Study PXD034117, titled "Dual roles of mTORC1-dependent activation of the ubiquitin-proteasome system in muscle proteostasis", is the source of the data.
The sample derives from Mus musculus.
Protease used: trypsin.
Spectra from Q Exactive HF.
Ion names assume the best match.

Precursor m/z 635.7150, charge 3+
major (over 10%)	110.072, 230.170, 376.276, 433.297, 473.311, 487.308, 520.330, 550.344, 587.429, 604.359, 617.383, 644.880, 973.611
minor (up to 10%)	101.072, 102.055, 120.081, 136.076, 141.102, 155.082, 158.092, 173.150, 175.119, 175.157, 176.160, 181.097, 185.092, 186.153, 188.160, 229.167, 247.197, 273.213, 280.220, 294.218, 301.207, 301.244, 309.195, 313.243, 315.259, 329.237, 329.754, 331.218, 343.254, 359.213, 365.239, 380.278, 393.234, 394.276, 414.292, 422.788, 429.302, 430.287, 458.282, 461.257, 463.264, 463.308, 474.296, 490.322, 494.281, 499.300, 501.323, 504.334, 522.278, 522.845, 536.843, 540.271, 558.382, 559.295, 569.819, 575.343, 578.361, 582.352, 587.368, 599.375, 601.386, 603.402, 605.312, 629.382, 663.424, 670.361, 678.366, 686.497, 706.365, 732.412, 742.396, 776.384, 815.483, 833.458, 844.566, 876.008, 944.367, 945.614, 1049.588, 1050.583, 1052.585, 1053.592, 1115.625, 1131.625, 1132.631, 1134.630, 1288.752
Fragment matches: 230.170: intact tag | 617.383: y4 | 487.308: b5++ | 376.276: y1 | 520.330: y3 | 644.880: b8++ | 433.297: y2 | 587.429: b1 | 973.611: b5 | 945.614: a5 | 422.788: b4++ | 536.843: b6++ | 394.276: b3++ | 1288.752: b8 | 309.195: y4++ | 294.218: b1++ | 833.458: y6 | 599.375: y4-H2O | 102.055: immonium E | 732.412: y5 | 587.368: b7++ | 522.278: y8-H2O++ | 844.566: b4 | 686.497: b2 | 578.361: b7-H2O++
Interpretation: [+229.1629]-K[+229.1629]VTGEVTDPSGK[+229.1629]
ID confidence: confident, 99%
Mods: a TMT 6/10/11-plex tag on the N-terminus, a TMT 6/10/11-plex tag on K1 and a TMT 6/10/11-plex tag on K12; Monoisotopic mass: 1904.1187 Da; Precursor error: +2.3 ppm; Explained intensity: 53%; Backbone bonds with an ion: 11 of 11; Protein match: Oxysterol-binding protein 1 (Osbp, Q3B7Z2); Protein positions: 624-635; Taxon: Mus musculus; Order not shown by the fragments: none